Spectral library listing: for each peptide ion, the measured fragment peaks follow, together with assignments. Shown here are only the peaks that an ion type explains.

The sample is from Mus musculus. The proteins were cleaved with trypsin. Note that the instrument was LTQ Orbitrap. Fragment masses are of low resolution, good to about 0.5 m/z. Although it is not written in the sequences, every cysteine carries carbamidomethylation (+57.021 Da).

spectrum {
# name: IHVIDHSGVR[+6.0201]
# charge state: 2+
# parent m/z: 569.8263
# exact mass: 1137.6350
Peak,MZ,I,annotation
1,251.19,54,b2
2,332.22,6,b3-H2O
3,350.22,51,b3
4,351.16,6,b3 13C
5,424.25,5,y4
6,444.74,8,y8²⁺
7,463.25,3,b4
8,513.39,50,y9²⁺
9,561.05,97,precursor-H2O²⁺
10,676.36,21,y6
11,677.37,4,y6 13C
12,771.38,3,y7-H2O
13,789.36,77,y7
14,790.33,17,y7 13C
15,870.40,6,y8-H2O
16,888.51,100,y8
17,889.46,32,y8 13C
18,958.49,6,b9
}
Posterior probability: 99%